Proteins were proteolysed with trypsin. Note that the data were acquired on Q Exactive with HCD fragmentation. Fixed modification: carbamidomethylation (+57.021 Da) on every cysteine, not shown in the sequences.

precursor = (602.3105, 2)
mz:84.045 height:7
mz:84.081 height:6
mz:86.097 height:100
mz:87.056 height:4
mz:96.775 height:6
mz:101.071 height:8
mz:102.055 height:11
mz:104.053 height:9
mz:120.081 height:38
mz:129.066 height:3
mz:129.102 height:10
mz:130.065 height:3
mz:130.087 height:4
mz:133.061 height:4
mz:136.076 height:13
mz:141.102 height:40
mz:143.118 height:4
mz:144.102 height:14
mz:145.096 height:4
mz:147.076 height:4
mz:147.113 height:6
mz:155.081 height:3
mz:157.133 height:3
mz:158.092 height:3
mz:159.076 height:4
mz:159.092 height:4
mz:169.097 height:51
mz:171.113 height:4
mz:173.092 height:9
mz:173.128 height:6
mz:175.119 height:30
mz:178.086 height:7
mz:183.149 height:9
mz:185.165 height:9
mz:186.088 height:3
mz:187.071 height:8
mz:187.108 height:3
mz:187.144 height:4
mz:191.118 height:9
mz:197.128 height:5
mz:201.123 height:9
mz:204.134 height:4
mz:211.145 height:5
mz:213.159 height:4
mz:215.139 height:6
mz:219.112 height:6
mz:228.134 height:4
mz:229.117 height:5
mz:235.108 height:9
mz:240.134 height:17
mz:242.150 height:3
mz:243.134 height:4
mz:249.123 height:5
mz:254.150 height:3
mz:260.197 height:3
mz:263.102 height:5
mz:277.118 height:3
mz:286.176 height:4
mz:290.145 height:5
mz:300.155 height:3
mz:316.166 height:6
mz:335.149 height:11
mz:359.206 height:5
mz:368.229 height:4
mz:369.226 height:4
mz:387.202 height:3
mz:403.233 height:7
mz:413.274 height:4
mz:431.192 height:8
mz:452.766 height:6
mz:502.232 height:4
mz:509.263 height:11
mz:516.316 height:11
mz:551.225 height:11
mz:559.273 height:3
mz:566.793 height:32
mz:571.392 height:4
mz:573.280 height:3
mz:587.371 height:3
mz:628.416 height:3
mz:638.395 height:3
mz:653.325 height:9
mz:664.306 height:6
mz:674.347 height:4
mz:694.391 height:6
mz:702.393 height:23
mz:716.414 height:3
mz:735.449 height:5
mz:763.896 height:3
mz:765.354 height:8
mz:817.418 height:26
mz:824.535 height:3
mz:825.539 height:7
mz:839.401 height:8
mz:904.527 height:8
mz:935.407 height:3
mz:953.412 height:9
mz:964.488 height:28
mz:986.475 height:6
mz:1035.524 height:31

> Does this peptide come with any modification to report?
No modification to report.

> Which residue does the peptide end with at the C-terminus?
Arginine, written R.

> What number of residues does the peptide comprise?
It has 10 residues.

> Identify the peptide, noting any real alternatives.
APAFDWLLDR
ID confidence: 99%

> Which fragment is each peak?
175.119 is y1, 290.145 is y2, 403.233 is y3, 516.316 is y4, 702.393 is y5, 817.418 is y6, 964.488 is y7, 1035.524 is y8, 566.793 is y9++, 169.097 is b2, 240.134 is b3, 387.202 is b4, 502.232 is b5, 158.092 is y1-NH3, 509.263 is y8-H2O++, 141.102 is a2, 359.206 is a4, 191.118 is internal-AF-CO, 201.123 is internal-LD-CO, 219.112 is internal-AF, 229.117 is internal-LD, 235.108 is internal-FD-CO, 263.102 is internal-FD, 316.166 is internal-PAF, 431.192 is internal-PAFD, 86.097 is immonium L/I, 120.081 is immonium F, 159.092 is immonium W

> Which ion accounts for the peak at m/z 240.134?
m/z: 240.134 | Ion: b3 | Description: the first 3 residues (APA), charge 1+

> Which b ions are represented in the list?
b2, b3, b4 and b5.

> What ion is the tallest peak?
At m/z 86.097 the ion is immonium L/I, which denotes the immonium ion of leucine or isoleucine.

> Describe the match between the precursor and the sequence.
The calculated value is m/z 602.3115, and the resulting error is -1.6 ppm.